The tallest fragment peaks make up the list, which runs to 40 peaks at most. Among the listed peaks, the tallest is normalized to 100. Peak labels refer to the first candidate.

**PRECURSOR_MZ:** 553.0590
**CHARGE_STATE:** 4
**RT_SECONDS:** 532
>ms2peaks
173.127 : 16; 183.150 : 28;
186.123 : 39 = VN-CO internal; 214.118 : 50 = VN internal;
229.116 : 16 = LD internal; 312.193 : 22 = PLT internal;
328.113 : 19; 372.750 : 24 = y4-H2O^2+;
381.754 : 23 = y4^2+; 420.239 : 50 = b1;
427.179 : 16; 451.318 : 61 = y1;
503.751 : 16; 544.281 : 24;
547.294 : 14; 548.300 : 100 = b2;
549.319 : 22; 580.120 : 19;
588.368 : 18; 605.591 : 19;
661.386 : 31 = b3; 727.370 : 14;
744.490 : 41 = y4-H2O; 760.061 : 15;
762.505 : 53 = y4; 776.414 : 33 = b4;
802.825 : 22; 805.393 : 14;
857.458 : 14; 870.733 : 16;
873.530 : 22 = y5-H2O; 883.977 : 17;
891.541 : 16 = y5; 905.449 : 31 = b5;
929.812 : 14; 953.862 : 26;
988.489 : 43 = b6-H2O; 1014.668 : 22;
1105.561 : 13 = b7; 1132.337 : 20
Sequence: [TMTpro]-DQLDETVNVEPLTK[TMTpro] [confident, 99%]
Modifications: a TMTpro tag on the N-terminus and a TMTpro tag on K14
Matched intensity: 62%

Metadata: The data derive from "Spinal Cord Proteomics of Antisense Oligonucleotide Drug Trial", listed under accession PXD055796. The sample was sourced from Homo sapiens. Experimental condition: run type: fraction series; material: spinal cord tissue; extract: high-pH reversed-phase peptide fraction; fraction: 54. Proteins were subjected to digestion with trypsin. Instrument: Orbitrap Astral; fragmentation: HCD.